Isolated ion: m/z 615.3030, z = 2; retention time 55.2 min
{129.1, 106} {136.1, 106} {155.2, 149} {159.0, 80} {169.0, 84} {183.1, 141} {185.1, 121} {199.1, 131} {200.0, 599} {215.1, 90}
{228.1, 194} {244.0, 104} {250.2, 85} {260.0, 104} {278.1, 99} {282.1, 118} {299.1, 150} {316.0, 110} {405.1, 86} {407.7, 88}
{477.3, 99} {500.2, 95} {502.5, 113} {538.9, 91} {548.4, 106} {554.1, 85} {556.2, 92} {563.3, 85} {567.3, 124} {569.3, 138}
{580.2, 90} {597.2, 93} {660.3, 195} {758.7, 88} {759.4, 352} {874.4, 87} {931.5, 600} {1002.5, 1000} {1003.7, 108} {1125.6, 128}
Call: NLAGDVC[+57.0215]AIMR[+10.0083] (secure)
Molecular formula: C43[13C]6H86N12[15N]4O16S2
Theoretical neutral mass: 1228.5932 Da
Matched intensity: 56%
Backbone bonds with an ion: 7 of 10
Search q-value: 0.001
Protein match: SWI/SNF complex subunit SMARCC2 (SMARCC2, Q8TAQ2)
Protein positions: 489-499
Residues the ladder does not order: N1-L2, A8-M10
Assigned peaks: 185.1 y1; 500.2 y4; 660.3 y5; 759.4 y6; 874.4 y7; 931.5 y8; 1002.5 y9; 228.1 b2; 299.1 b3; 282.1 b3-NH3; 200.0 a2; 1003.7 y9 isotope

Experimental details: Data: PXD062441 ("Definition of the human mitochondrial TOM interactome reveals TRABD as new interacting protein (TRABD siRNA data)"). Source organism: Homo sapiens. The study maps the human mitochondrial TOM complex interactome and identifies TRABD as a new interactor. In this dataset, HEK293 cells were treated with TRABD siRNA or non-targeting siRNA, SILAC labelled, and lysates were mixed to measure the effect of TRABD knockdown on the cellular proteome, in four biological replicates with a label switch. The sample: strain: HEK293 Flp-In T-REx; material: whole cell lysate; medium: SILAC DMEM high glucose with 10% dialyzed FBS; time: 72 h after siRNA transfection; silac mix: TRABD siRNA versus non-targeting siRNA. Enzymatic digestion was performed using trypsin. The instrument in this experiment was Orbitrap Ascend; ions were fragmented by HCD. Fragments were measured at unit resolution, so match them within 0.5 m/z.